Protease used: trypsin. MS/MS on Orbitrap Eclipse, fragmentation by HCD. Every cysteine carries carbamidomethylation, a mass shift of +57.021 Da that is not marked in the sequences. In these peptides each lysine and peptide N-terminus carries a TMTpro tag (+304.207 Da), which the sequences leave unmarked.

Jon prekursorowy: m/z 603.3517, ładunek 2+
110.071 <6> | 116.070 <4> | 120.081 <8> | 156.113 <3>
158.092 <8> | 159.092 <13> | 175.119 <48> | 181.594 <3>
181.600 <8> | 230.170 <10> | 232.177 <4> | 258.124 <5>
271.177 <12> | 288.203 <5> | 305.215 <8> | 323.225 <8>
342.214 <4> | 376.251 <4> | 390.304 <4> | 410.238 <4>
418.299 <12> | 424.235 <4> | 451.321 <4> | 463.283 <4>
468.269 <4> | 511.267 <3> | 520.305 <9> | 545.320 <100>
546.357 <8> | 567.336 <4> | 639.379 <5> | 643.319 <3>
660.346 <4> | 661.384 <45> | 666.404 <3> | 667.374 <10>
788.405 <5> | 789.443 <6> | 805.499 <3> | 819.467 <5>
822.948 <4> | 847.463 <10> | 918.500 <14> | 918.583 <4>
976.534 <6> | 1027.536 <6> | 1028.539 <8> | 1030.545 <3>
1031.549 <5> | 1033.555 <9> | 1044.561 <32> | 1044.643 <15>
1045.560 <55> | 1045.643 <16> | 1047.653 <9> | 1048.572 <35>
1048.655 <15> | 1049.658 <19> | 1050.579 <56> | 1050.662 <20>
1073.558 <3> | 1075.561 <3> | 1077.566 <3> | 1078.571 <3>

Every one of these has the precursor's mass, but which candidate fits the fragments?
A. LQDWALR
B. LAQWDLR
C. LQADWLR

A; LQDWALR.

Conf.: near certain
Annotation: y4 545.32; y1 175.12; b3 661.38; b5 918.50; immonium W 159.09; y2-NH3 271.18; b1 418.30; b4 847.46; whole tag 305.22; y1-NH3 158.09; b2 546.36; y6 788.41; a4 819.47; y2 288.20; y3-NH3 342.21; y5 660.35; a1 390.30; y5-NH3 643.32